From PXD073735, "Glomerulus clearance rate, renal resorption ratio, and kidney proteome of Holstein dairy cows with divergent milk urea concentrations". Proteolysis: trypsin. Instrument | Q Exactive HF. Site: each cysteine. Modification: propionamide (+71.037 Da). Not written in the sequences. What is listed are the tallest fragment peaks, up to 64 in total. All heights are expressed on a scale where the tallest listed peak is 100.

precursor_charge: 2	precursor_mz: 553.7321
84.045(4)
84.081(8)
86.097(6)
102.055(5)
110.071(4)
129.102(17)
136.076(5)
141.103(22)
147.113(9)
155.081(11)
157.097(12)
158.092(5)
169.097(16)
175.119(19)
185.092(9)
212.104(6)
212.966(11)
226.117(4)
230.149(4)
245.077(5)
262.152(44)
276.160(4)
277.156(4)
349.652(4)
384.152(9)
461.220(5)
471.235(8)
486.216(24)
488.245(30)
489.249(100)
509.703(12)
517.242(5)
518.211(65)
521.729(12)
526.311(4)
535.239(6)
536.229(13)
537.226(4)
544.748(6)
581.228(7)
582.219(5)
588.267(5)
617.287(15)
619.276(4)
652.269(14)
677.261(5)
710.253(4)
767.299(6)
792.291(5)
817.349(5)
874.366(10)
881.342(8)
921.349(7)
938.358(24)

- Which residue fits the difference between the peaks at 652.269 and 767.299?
  Observed 115.030, residue mass 115.027, matched to aspartate (D).

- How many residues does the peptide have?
  Peptide length = 12 residues.

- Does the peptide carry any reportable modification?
  Yes, specifically oxidation on M9.

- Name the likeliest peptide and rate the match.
  APGGGDAGM[+15.9949]DSR
Posterior probability: 99%
Other contenders: none

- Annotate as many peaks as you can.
  141.103 -> a2 | 158.092 -> y1-NH3 | 169.097 -> b2 | 175.119 -> y1 | 212.104 -> internal-PGG | 226.117 -> b3 | 262.152 -> y2 | 384.152 -> y7²⁺ | 509.703 -> y11-NH3²⁺ | 518.211 -> y11²⁺ | 521.729 -> precursor-CH4SO²⁺ | 581.228 -> y5 | 652.269 -> y6 | 767.299 -> y7 | 874.366 -> y10-CH4SO | 881.342 -> y9 | 921.349 -> y10-NH3 | 938.358 -> y10

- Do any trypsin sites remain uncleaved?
  None were missed.